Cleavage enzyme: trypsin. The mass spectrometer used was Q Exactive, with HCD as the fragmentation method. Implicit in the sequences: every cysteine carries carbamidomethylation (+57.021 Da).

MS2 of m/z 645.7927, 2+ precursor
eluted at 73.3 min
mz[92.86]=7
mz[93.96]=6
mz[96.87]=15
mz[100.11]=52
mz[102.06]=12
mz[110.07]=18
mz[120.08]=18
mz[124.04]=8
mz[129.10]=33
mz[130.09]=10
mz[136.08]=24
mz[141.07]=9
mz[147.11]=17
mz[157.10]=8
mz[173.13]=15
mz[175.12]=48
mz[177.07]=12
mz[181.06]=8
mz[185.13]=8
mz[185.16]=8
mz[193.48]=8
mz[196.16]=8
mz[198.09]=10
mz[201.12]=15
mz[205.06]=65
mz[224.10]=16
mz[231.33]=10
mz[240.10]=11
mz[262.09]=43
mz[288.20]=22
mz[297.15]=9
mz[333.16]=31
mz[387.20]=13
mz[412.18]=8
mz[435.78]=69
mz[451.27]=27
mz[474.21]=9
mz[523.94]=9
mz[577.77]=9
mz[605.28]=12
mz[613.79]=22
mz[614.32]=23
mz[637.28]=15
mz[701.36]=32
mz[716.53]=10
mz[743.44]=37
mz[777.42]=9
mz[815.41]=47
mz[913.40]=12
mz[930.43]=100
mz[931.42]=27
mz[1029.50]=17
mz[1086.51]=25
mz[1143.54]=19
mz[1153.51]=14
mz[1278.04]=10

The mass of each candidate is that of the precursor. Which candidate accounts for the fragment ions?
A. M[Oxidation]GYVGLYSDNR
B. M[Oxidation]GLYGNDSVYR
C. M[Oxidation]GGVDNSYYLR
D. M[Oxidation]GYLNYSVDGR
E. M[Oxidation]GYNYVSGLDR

Answer: C

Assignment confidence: almost certain, 99%
Peaks accounted for:
- internal GV-CO, 129.10
- immonium Y, 136.08
- b2-CH4SO, 141.07
- internal GV, 157.10
- y1, 175.12
- a2, 177.07
- b3-CH4SO, 198.09
- b2, 205.06
- b3, 262.09
- y2, 288.20
- b4-CH4SO, 297.15
- y3, 451.27
- parent-CH4SO++, 613.79
- y4, 614.32
- parent-NH3++, 637.28
- y5, 701.36
- y6, 815.41
- y7-NH3, 913.40
- y7, 930.43
- y8, 1029.50
- y9, 1086.51
- y10, 1143.54